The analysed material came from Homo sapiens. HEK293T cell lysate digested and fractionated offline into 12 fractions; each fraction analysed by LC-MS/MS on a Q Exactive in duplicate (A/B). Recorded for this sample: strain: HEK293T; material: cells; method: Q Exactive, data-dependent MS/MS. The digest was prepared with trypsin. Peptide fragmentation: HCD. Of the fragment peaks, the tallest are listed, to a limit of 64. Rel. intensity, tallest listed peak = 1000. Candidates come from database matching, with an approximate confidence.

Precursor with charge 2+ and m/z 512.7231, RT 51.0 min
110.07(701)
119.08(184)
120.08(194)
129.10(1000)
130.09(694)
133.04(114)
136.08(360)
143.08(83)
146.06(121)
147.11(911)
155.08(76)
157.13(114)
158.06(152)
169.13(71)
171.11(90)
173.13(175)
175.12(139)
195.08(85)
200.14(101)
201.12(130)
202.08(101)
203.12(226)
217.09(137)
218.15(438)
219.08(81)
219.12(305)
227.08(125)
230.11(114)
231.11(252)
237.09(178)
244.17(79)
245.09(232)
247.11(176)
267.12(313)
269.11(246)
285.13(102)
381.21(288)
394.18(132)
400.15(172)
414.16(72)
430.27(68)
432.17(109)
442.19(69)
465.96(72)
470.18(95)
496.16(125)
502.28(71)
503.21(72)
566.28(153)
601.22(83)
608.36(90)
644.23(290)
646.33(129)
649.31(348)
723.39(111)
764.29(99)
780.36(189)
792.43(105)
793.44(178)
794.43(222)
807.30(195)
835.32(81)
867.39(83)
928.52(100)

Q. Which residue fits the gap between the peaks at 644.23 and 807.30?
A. The interval measures 163.07 and matches tyrosine (Y), residue mass 163.06.

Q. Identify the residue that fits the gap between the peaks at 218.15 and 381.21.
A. The spacing comes out at 163.06. That corresponds to tyrosine (Y), residue mass 163.06.

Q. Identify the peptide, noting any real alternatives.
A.
1) [Carbamyl]-GGSMHMYAK: secure

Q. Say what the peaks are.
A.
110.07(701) immonium H
119.08(184) ?
120.08(194) ?
129.10(1000) y1-H2O
130.09(694) y1-NH3
133.04(114) ?
136.08(360) immonium Y
143.08(83) ?
146.06(121) ?
147.11(911) y1
155.08(76) ?
157.13(114) ?
158.06(152) b2
169.13(71) ?
171.11(90) ?
173.13(175) ?
175.12(139) ?
195.08(85) ?
200.14(101) y2-H2O
201.12(130) y2-NH3
202.08(101) ?
203.12(226) ?
217.09(137) a3
218.15(438) y2
219.08(81) ?
219.12(305) ?
227.08(125) b3-H2O
230.11(114) ?
231.11(252) ?
237.09(178) ?
244.17(79) ?
245.09(232) b3
247.11(176) ?
267.12(313) ?
269.11(246) int MH
285.13(102) ?
381.21(288) y3
394.18(132) ?
400.15(172) ?
414.16(72) ?
430.27(68) ?
432.17(109) int HMY
442.19(69) ?
465.96(72) ?
470.18(95) ?
496.16(125) ?
502.28(71) ?
503.21(72) int HMYA
566.28(153) ?
601.22(83) ?
608.36(90) ?
644.23(290) b6
646.33(129) ?
649.31(348) y5
723.39(111) ?
764.29(99) ?
780.36(189) y6
792.43(105) ?
793.44(178) ?
794.43(222) ?
807.30(195) b7
835.32(81) ?
867.39(83) y7
928.52(100) ?